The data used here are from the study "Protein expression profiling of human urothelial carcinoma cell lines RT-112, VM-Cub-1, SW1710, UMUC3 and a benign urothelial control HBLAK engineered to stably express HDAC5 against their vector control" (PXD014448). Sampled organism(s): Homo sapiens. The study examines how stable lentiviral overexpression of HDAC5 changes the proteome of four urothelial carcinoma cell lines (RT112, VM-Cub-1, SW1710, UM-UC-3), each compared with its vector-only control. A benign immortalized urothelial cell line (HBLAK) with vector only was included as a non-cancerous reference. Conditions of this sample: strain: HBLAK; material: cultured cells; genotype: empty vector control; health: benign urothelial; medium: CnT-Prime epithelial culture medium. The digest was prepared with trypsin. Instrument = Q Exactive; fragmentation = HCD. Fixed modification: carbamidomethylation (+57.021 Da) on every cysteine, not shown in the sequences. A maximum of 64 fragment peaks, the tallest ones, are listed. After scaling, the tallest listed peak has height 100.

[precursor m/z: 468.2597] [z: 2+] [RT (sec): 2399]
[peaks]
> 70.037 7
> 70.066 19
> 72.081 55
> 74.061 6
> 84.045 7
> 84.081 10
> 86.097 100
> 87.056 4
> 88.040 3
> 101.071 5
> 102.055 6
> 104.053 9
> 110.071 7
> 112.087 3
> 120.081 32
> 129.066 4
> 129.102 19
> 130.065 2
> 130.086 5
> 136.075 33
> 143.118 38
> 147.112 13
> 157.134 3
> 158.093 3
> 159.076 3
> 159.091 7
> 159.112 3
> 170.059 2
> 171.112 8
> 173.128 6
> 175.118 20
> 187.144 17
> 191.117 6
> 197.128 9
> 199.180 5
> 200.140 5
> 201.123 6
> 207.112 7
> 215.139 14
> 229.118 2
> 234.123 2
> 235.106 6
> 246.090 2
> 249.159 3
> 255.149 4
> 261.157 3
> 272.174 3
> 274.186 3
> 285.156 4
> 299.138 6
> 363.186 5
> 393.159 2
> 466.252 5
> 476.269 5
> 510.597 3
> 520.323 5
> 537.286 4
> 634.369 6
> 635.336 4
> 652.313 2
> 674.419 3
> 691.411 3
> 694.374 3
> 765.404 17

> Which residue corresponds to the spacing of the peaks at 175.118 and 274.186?
Taking the difference yields 99.068, in agreement with valine (V), residue mass 99.068.

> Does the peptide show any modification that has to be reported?
No.

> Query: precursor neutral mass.
Multiplying (m/z − 1.00728) by 2 gives a neutral mass of 934.505 Da.

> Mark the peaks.
imm. V	72.081
imm. N	87.056
imm. M	104.053
imm. R-NH3	112.087
imm. F	120.081
a2	143.118
y1-NH3	158.093
b2	171.112
y1	175.118
y2	274.186
internal MNF	393.159
y4	520.323
y5	634.369
y6	765.404

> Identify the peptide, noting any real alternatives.
1. AVMNFVVR - high, 99%

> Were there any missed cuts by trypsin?
The peptide contains none.